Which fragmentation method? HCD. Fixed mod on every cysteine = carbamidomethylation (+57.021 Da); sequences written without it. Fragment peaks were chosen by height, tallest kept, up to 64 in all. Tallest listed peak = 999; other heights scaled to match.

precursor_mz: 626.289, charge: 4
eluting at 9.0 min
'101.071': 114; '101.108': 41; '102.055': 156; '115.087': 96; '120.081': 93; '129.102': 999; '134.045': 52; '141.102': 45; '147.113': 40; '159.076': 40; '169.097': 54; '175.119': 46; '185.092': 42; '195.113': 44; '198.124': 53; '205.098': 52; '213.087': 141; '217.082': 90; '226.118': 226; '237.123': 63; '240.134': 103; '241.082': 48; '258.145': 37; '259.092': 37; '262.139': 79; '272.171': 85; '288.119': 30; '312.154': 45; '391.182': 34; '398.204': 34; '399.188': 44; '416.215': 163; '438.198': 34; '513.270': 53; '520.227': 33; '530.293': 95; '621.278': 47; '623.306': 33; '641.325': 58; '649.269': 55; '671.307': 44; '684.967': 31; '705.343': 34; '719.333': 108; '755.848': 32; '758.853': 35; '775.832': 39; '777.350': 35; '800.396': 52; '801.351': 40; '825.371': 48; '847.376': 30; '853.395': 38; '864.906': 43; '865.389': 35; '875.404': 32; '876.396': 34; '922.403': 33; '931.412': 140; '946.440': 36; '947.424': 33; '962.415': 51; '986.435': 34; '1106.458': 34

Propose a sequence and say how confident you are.
KTDAPQPDVKEEEEEKEEEKD, 0.99

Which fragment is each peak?
416.22 [b4], 102.06 [Imm-E], 931.41 [y15^2+], 101.07 [Imm-Q], 262.14 [y2], 641.33 [b6], 649.27 [y5], 513.27 [b5], 134.05 [y1], 825.37 [y13^2+], 621.28 [y15^3+], 312.15 [PDV internal], 399.19 [b4-17], 101.11 [a1], 775.83 [y12^2+], 853.40 [b8], 777.35 [y6], 391.18 [y3], 986.44 [y16-18^2+], 438.20 [PQPD internal], 398.20 [b4-18], 922.40 [y15-18^2+], 623.31 [b6-18], 520.23 [y4], 288.12 [TDA internal]

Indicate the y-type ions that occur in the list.
y1, y2, y3, y4, y5, y6, y12, y13 and y15.

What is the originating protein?
Calnexin (CANX, P27824), residues 516 to 536.

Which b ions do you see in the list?
b4, b5, b6 and b8.

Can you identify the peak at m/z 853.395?
Ion b8 is the peak at m/z 853.395: the first 8 residues (KTDAPQPD), charge 1+.